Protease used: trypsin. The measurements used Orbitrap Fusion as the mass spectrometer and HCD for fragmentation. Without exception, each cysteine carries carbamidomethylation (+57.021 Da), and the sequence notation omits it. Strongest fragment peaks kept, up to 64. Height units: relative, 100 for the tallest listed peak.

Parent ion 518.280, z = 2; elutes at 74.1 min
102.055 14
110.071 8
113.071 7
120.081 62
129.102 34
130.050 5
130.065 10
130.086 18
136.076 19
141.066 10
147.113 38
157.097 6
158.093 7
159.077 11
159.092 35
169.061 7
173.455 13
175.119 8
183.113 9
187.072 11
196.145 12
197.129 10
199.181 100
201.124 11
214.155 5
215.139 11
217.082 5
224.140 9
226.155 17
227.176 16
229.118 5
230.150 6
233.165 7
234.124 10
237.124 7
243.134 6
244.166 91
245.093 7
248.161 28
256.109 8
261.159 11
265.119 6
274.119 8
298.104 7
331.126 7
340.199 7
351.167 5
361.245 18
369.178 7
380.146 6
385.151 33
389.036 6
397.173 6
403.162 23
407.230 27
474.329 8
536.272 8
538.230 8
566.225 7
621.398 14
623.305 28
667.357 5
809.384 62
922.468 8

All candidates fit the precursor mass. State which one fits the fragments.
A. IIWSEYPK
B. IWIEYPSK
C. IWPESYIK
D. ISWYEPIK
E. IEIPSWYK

Best fit: A

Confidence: very strong, 99%
Fragment annotation:
Imm-E 102.055
y1-H2O 129.102
y1-NH3 130.086
Imm-Y 136.076
y1 147.113
Imm-W 159.092
a2 199.181
int SE 217.082
y2-H2O 226.155
b2 227.176
y2 244.166
int WS-H2O 256.109
int WS 274.119
int SEY 380.146
int WSE-H2O 385.151
int WSE 403.162
y3 407.230
y4 536.272
int WSEY 566.225
y5 623.305
y6 809.384
y7 922.468